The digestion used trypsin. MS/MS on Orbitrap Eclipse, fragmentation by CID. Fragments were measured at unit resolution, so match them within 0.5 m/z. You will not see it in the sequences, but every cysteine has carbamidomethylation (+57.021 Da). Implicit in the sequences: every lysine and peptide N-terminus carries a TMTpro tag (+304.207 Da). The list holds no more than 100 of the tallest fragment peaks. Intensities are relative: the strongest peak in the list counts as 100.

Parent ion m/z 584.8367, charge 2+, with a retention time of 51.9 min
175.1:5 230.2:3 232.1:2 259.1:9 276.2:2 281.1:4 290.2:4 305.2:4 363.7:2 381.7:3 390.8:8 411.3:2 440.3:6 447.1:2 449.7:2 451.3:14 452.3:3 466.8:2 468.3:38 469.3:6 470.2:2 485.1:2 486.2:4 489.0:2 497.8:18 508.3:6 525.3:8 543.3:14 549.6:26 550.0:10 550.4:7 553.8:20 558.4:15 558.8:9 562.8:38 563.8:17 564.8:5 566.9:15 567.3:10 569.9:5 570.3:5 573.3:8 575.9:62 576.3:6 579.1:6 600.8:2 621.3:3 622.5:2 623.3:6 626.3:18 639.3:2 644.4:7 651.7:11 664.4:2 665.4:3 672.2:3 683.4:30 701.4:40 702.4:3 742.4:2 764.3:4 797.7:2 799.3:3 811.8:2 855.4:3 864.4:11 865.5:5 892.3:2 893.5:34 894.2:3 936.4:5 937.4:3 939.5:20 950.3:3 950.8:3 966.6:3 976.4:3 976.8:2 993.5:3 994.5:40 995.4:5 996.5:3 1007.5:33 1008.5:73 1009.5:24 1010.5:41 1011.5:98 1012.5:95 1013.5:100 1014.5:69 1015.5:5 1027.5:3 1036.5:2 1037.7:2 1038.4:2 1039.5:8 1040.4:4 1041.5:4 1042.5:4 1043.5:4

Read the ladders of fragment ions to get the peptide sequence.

The neutral mass is 1167.659 Da for the 2+ precursor at m/z 584.8367.

y ions read from the C-terminal end; the starting point is water plus a proton (19.018):
y1 175.1: +156.1 = R
y2 276.2: +101.1 = T
y4 486.2: +210.0 = a gap consistent with L/I + P
y5 543.3: +57.1 = G
y6 644.4: +101.1 = T
y7 701.4: +57.0 = G
Last y ion to MH+: 467.3 = Y with the terminal +304.21

b ladder from the N-terminus, baseline proton = 1.007:
b1 468.3: +467.3 = Y with the terminal +304.21
b2 525.3: +57.0 = G
b3 626.3: +101.0 = T
b4 683.4: +57.1 = G
b6 893.5: +210.1 = a gap consistent with L/I + P
b7 994.5: +101.0 = T
Delta (MH+ - H2O - last b): 156.2 = R

Combined: YGTG[gap 210.1]TR. These steps give only the mass of each gap.

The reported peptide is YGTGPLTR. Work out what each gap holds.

Gap 210.1 -> PL (210.137)
Total: 1167.657 Da calculated, 1167.659 Da from the precursor.

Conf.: confident, 99%
Ion assignments: y1 +R at 175.1, y2 +T at 276.2, y4 +PL at 486.2, y5 +G at 543.3, y6 +T at 644.4, y7 +G at 701.4, b1 +Y at 468.3, b2 +G at 525.3, b3 +T at 626.3, b4 +G at 683.4, b6 +PL at 893.5, b7 +T at 994.5, y2-NH3 at 259.1, b4-H2O at 665.4, a1 at 440.3, a7 at 966.6, parent-H2O++ at 575.9, y7 isotope at 702.4, b7 isotope at 995.4